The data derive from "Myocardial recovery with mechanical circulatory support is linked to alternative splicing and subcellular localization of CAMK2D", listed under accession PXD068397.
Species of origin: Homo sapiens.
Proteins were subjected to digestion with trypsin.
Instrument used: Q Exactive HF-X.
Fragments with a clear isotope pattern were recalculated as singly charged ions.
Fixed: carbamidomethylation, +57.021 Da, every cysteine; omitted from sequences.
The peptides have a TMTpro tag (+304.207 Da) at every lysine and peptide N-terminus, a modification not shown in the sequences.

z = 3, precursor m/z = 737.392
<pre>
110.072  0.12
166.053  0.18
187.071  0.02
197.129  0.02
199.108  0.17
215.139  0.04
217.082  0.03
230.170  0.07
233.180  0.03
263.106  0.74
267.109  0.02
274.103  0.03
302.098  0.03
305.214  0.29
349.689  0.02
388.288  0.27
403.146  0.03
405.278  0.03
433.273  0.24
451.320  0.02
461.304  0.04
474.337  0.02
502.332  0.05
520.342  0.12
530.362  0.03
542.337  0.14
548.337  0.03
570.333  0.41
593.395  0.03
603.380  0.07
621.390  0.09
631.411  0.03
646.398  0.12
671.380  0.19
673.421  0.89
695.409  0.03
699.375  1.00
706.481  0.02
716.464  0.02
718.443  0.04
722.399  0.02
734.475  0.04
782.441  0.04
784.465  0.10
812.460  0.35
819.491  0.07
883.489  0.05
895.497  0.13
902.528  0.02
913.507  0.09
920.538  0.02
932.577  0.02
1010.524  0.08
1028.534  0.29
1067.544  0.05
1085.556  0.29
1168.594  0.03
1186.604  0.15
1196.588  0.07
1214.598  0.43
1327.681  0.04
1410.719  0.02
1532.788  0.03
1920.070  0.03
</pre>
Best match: QHEITDGEITSKPM[Oxidation]
Reliability: 98%
Not ruled out: -
Elemental formula: C82[13C]14H158N20[15N]4O32S; Calculated monoisotopic mass: 2209.1546 Da; Bonds covered: 13 of 13; Specificity: one end was not made by the enzyme; Order not fixed by the main ion series: none
Annotated peaks:
H immonium	110.072
y1	166.053
internal-GE	187.071
internal-IT-H2O	197.129
y2-CH4SO	199.108
internal-IT	215.139
internal-TD	217.082
y2	263.106
internal-HE	267.109
internal-TDG	274.103
internal-DGE	302.098
intact tag	305.214
internal-TDGE	403.146
a1	405.278
b1	433.273
internal-SK-H2O	502.332
internal-SK	520.342
internal-KP	530.362
a2	542.337
b2	570.333
internal-TSK-H2O	603.380
internal-TSK	621.390
y3-CH4SO	631.411
a3	671.380
y3	695.409
b3	699.375
y4-CH4SO	718.443
internal-ITSK	734.475
y4	782.441
a4	784.465
b4	812.460
y5-CH4SO	819.491
y5	883.489
b5-H2O	895.497
b5	913.507
y6-CH4SO	932.577
b6-H2O	1010.524
b6	1028.534
b7-H2O	1067.544
b7	1085.556
a8	1186.604
b8-H2O	1196.588
b8	1214.598
b9	1327.681
b10-H2O	1410.719